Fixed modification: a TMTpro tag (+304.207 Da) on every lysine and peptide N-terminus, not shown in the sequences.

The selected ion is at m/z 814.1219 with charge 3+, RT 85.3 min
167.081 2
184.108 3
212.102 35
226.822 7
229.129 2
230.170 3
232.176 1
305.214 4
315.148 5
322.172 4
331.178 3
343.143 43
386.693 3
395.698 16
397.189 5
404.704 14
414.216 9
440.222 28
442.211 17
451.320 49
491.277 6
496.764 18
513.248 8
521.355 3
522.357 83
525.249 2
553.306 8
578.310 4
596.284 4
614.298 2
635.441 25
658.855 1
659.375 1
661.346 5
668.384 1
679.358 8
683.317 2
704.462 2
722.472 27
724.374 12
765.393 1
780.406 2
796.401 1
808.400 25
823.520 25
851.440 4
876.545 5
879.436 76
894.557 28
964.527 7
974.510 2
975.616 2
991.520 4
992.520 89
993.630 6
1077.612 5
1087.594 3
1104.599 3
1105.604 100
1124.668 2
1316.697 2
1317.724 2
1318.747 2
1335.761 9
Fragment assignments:
1105.604	b8
992.520	b7
522.357	y2
879.436	b6
451.320	y1
343.143	internal PNM
212.102	internal PN
894.557	y6
722.472	y4
635.441	y3
808.400	b5
823.520	y5
442.211	internal PNMV
1335.761	y10
513.248	internal PNMVA
679.358	b4
964.527	a7
491.277	b2
993.630	y7
661.346	b4-H2O
1077.612	a8
876.545	y6-H2O
578.310	b3
305.214	cleaved tag
851.440	a6
184.108	internal PN-CO
1087.594	b8-H2O
614.298	internal PNMVAT
1124.668	y8
704.462	y4-H2O
974.510	b7-H2O
975.616	y7-H2O
1316.697	b10
780.406	a5
668.384	y10(2+)
659.375	y10-H2O(2+)
Sequence: GESTEALLPNMVATSLAK (99%)
Chemical formula: C94[13C]14H184N22[15N]4O34S | Theoretical neutral mass: 2439.3540 Da | Error: -4.2 ppm | Matched intensity: 81% | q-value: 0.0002 | Observed mass: 2439.344 Da | Residues the ladder does not order: G1-E2, P9-N10

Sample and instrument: The digest was prepared with trypsin. MS used: Orbitrap Fusion Lumos.